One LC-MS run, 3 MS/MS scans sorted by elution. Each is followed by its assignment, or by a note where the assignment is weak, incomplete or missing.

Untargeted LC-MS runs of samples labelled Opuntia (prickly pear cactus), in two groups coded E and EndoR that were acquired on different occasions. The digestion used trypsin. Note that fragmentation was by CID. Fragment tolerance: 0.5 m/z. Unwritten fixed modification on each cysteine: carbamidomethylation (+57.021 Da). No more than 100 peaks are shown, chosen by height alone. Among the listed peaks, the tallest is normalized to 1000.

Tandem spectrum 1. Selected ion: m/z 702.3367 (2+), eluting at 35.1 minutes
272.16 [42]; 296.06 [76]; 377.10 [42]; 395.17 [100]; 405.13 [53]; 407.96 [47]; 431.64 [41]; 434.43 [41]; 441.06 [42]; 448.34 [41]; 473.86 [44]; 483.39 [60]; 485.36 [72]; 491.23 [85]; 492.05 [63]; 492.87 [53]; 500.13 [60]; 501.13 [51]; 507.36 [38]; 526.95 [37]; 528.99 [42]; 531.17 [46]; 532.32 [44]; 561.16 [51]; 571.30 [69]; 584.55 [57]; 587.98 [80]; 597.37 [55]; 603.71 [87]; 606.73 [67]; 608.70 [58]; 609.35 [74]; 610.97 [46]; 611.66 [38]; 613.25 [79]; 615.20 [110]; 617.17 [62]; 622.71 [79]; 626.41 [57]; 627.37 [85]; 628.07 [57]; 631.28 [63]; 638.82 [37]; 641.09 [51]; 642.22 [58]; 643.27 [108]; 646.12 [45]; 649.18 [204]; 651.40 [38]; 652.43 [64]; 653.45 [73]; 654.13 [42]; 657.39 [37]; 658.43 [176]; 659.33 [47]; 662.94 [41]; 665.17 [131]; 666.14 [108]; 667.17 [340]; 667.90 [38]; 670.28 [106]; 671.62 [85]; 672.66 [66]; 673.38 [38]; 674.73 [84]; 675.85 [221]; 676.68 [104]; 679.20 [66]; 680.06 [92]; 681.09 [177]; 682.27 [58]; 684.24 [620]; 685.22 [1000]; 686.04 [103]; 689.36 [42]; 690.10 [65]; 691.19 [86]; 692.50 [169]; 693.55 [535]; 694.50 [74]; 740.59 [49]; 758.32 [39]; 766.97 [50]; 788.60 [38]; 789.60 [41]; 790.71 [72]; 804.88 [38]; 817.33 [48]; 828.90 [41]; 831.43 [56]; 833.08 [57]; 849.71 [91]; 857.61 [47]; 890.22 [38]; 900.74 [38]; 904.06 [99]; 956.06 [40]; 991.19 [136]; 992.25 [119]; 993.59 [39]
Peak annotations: no assignments
Interpretation: no reliable match

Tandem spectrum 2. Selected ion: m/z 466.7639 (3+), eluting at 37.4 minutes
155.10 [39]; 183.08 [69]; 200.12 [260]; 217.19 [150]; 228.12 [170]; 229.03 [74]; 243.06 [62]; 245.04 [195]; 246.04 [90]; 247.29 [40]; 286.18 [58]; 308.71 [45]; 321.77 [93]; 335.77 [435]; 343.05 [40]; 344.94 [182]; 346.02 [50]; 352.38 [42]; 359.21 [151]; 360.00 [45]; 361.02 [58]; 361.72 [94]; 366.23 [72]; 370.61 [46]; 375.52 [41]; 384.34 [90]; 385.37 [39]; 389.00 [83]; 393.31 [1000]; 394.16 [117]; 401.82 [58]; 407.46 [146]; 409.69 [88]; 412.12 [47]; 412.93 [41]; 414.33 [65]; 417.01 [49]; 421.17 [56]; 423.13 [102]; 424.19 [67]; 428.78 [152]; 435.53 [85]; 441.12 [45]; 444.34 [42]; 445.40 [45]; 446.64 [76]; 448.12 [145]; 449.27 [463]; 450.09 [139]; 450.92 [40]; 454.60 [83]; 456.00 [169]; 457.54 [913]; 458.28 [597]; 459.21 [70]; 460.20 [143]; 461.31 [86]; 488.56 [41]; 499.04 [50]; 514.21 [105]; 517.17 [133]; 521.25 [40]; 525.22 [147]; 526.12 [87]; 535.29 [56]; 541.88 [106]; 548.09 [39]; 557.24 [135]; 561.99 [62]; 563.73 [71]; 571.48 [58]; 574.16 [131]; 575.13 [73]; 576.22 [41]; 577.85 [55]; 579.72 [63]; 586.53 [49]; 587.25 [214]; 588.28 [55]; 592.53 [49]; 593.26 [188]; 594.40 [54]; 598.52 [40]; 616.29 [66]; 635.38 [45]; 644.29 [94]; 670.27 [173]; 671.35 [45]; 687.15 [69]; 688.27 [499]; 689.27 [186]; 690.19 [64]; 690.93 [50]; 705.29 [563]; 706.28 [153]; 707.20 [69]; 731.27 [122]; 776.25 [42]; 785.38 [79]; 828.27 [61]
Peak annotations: no assignments
Interpretation: unassigned

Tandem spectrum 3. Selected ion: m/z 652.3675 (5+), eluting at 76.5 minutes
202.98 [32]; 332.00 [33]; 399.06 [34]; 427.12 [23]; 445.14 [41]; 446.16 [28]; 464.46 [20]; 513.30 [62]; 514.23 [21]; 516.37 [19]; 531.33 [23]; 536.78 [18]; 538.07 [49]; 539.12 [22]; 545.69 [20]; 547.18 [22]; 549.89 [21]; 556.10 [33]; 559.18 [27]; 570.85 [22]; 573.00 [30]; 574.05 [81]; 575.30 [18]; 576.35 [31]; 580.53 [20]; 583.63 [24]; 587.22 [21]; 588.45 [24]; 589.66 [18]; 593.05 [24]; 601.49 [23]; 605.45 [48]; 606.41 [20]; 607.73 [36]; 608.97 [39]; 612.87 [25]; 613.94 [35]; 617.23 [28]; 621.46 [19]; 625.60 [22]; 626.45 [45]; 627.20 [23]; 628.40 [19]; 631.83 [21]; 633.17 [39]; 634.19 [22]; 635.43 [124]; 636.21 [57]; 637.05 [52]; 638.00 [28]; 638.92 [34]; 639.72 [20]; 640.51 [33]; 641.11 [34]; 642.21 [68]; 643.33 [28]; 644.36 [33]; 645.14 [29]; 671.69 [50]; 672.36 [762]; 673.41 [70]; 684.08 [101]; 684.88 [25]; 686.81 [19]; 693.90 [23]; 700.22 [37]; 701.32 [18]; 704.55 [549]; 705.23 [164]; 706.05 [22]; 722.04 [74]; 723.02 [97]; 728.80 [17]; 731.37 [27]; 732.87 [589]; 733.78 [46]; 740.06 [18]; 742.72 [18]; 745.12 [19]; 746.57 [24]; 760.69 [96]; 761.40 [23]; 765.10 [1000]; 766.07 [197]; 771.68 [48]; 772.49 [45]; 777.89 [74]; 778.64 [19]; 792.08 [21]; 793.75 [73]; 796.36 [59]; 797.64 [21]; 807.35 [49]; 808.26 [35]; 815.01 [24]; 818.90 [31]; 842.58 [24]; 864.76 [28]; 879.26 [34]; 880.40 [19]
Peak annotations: 684.08: y19+++ | 202.98: b2+ | 445.14: b4+ | 574.05: b5+
Interpretation: SDELEPTRPAIPILLAVGAVHQHLIQNGLR 70%